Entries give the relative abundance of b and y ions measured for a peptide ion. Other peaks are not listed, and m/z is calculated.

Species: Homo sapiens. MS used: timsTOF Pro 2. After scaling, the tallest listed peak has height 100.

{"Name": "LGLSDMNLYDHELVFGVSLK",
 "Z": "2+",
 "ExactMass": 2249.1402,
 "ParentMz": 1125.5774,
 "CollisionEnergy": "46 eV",
 "x": [446.2973,617.2963,650.3872,731.3392,1122.5135,1128.6411,1243.6681,1388.6151,1406.7314],
 "relInt": [100,78,98,94,79,67,56,41,35],
 "ann": ["y4","b6","y6","b7","b10","y10","y11","b12","y12"]}

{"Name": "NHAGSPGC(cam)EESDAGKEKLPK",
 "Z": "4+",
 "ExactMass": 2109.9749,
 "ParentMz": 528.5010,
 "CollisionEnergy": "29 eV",
 "x": [244.1656,252.1091,323.1462,357.2496,380.1677,400.2554,467.1997,493.2875,536.8035,564.2525,601.3248,614.3872,621.2739,665.8461,742.4822,745.8614,774.3721,781.3046,799.5036,822.8985,870.5407,985.5677,1072.5997],
 "relInt": [27,47,35,39,12,48,50,46,27,31,69,7,64,100,31,32,34,39,27,63,41,31,31],
 "ann": ["y2","b2","b3","y3","b4","y7++","b5","y9++","y10++","b6","y11++","y5","b7","y12++","y6","y13++","y14++","b8","y7","y15++","y8","y9","y10"]}

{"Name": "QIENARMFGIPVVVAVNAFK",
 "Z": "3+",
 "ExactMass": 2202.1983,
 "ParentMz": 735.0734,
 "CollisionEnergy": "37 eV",
 "x": [240.1343,294.1812,365.2183,371.1925,479.2613,522.3160,524.2557,578.3297,578.8581,580.7977,629.3240,649.3668,678.8583,748.4352,777.9267,813.4453,847.5036,859.9924,946.5720,981.5351,1038.0771,1043.6248,1047.5040,1160.5881,1213.7303],
 "relInt": [2,21,6,18,20,100,44,24,25,23,14,34,22,63,20,24,77,19,5,25,17,17,20,23,16],
 "ann": ["y4++","y2","y3","b3","y4","y10++","b9++","y5","y11++","b10++","b11++","y6","b12++","y7","b14++","b15++","y8","y16++","y9","y18++","y19++","y10","b9","b10","y12"]}

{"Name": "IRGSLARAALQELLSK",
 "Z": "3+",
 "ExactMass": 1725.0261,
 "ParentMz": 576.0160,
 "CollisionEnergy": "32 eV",
 "x": [234.1448,270.1924,347.2289,359.2107,377.7378,413.2563,414.2459,415.7527,448.7749,451.2713,460.3130,505.3169,527.3300,569.3462,589.3555,598.3671,600.3589,633.8675,656.9010,690.4095,700.4170,717.4141,728.9277,746.9515,754.4683,790.4676,806.9783,825.5054,830.4982,901.5353,972.5724,1009.6265,1128.6736,1266.7277],
 "relInt": [13,5,11,2,5,4,2,1,5,5,8,26,3,28,6,3,6,100,3,81,6,4,9,89,5,41,3,3,6,3,7,3,3,2],
 "ann": ["y2","b2","y3","y6++","b7++","b8++","b4","y7++","b9++","y8++","y4","b10++","b5","b11++","y5","b6","y11++","b12++","y12++","b13++","y13++","y6","y14++","b14++","b7","b15++","y15++","b8","y7","y8","y9","b10","y10","b12"]}

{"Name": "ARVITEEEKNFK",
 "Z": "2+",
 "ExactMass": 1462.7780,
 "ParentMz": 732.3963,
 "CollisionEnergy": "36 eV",
 "x": [228.1455,294.1812,408.2242,440.2980,536.3191,541.3456,665.3617,670.3882,794.4043,799.4308,928.4734,1024.4945,1056.5684,1137.5786,1170.6113,1317.6797],
 "relInt": [84,44,73,46,34,52,52,76,39,44,71,27,100,21,13,37],
 "ann": ["b2","y2","y3","b4","y4","b5","y5","b6","y6","b7","b8","y8","b9","y9","b10","b11"]}

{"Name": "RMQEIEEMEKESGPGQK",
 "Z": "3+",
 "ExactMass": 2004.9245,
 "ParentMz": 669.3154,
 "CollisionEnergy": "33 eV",
 "x": [394.1920,415.7220,429.2456,480.2433,486.2671,545.2501,545.7635,573.2991,610.2848,652.8023,658.3341,674.8061,702.3417,731.3481,787.3767,830.4366,866.3875,916.4193,930.4167,959.4792,1047.4598,1090.5198,1176.5023,1219.5624,1348.6050],
 "relInt": [100,51,37,38,37,42,43,54,56,58,48,54,34,44,67,57,44,52,40,34,44,55,42,26,18],
 "ann": ["b6++","y8++","y4","y9++","y5","b4","y10++","y6","y11++","b10++","b5","y12++","y7","y13++","b6","y8","b15++","b7","b16++","y9","b8","y10","b9","y11","y12"]}

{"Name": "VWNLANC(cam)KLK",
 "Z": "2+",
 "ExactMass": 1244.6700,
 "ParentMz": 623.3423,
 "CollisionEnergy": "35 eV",
 "x": [286.1550,400.1979,513.2820,548.3225,584.3191,662.3654,698.3621,733.4025,846.4866,858.3927,960.5295,1099.5717,1146.6088],
 "relInt": [44,27,24,28,24,49,7,33,44,26,100,28,13],
 "ann": ["b2","b3","b4","y4","b5","y5","b6","y6","y7","b7","y8","b9","y9"]}

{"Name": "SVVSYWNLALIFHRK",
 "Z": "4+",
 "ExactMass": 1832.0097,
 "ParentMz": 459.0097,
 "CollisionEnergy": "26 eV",
 "x": [294.1743,556.3404,587.3412,700.4253,813.5094,884.5465],
 "relInt": [100,82,37,10,41,69],
 "ann": ["y4++","y9++","y4","y5","y6","y7"]}

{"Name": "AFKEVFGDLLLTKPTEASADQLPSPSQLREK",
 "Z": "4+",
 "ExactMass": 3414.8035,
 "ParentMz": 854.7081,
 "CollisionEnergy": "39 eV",
 "x": [476.2504,521.2880,575.3188,577.8300,722.3872,779.4086,830.9691,857.4839,894.4356,931.0089,944.5160,977.4974,1007.5197,1041.5449,1041.5687,1067.5570,1188.1283],
 "relInt": [95,96,59,100,38,61,24,97,34,57,32,31,43,41,39,64,54],
 "ann": ["b4","y9++","b5","y10++","b6","b7","b15++","y7","b8","b17++","y8","y18++","b9","y19++","y9","b20++","b22++"]}